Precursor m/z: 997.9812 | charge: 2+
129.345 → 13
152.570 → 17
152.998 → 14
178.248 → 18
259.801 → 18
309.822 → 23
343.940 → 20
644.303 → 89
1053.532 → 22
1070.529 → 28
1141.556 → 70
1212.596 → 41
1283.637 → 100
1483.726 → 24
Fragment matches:
644.303  y(5)
1070.529  y(9)
1141.556  y(10)
1212.596  y(11)
1283.637  y(12)
1483.726  y(14)
Assignment: ASPAANEAAAAQANIPDEQR [0.90]
PTMs: none; Molecular formula: C81H131N27O32; Precursor mass error: +1.3 ppm; Explained intensity: 71%; Bond coverage: 6 of 19; From protein: Uncharacterized protein LOC113503151 (LOC113503151, A0A7E5WKX5); Position in protein: 1913-1932; Taxon: Trichoplusia ni; Observed mass: 1993.948 Da

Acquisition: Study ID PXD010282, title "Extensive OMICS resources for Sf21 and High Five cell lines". The study's record names Spodoptera frugiperda and Trichoplusia ni. Experimental condition: strain: High Five; material: cells; extract: tryptic peptides, high pH reversed-phase prefractionated; method: MaxQuant Andromeda peak list, HCD FTMS. Digestion enzyme: trypsin. Processing: isotope clusters collapsed and converted to charge 1; other peaks left as measured.